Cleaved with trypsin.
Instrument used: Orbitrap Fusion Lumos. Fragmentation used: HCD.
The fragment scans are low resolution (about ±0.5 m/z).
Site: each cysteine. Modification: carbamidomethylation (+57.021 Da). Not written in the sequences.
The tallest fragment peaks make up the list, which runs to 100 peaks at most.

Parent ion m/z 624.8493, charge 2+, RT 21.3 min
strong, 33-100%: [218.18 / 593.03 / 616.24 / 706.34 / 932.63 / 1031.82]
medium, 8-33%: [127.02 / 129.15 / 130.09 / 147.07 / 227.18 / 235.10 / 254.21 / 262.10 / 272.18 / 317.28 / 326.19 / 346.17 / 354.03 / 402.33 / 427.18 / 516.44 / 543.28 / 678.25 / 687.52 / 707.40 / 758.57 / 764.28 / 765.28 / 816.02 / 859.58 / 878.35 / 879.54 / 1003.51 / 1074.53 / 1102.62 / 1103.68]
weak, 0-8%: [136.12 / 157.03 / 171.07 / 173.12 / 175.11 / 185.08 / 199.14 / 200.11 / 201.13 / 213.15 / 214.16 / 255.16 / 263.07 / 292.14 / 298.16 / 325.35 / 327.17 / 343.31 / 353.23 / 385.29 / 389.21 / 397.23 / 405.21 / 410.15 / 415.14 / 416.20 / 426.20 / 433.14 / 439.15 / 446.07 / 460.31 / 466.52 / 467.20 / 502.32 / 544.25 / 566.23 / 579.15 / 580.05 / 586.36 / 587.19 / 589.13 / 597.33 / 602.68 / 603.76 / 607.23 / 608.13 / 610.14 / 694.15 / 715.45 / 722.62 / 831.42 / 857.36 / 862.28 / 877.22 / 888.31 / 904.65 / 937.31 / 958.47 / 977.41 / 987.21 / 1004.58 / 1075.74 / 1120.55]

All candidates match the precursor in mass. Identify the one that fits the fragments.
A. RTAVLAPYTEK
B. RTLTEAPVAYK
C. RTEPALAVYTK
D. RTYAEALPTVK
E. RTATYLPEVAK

Chosen: E (RTATYLPEVAK). A count of matched b and y ions gives 3 for A, 5 for B, 5 for C, 6 for D and 17 for E.

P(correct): 0.98
What each peak is:
b8 932.63
b6 706.34
b5 593.03
b9 1031.82
prec-H2O 2+ 616.24
y2 218.18
b10 1102.62
y1 147.07
y5 543.28
a1 or y1-H2O 129.15
y3 317.28
b9 2+ 516.44
b10 isotope 1103.68
b6 isotope 707.40
a4 or b7 2+ 402.33
y10-H2O or a10 1074.53
y5 2+ 272.18
imm(Y) 136.12
y5 isotope 544.25